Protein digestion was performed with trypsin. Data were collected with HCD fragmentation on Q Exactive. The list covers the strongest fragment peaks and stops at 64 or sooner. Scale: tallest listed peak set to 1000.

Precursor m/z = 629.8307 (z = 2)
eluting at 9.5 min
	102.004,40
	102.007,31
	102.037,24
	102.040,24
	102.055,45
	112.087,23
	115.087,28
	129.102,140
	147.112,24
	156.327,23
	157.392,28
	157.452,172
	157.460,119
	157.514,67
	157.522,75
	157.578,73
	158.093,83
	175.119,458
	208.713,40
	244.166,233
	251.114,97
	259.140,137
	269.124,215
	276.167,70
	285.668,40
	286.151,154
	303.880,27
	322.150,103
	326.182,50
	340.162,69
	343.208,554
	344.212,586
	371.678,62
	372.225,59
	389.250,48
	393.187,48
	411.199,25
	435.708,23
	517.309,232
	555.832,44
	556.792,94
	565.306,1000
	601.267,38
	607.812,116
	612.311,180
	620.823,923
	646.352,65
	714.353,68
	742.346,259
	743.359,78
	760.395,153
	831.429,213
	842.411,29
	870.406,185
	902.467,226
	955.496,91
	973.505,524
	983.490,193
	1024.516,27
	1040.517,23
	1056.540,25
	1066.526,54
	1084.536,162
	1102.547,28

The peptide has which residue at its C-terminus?
Residue: arginine (R).

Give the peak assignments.
a1 102.055
Imm-R-NH3 112.087
y1-NH3 158.093
y1 175.119
y2-NH3 259.140
b2-NH3 269.124
y2 276.167
b2 286.151
b3-NH3 340.162
b7++ 371.678
y3-NH3 372.225
y3 389.250
b4-NH3 411.199
b8++ 435.708
y4 517.309
y10-NH3++ 556.792
y10++ 565.306
p-H2O++ 620.823
y5 646.352
a7 714.353
b7 742.346
y6 760.395
y7 831.429
a8 842.411
b8 870.406
y8 902.467
y9-H2O 955.496
y9 973.505
b9 983.490
a10 1056.540
b10-H2O 1066.526
b10 1084.536

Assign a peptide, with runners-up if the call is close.
ERAAANEQLTR, 0.99

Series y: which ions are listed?
y1, y2, y3, y4, y5, y6, y7, y8, y9 and y10.

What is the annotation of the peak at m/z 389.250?
m/z 389.250 is identified as y3, representing the last 3 residues (LTR), charge 1+.

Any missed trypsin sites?
1 skipped, after R2.

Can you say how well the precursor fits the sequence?
Theoretical m/z 629.8286; mass error +3.4 ppm.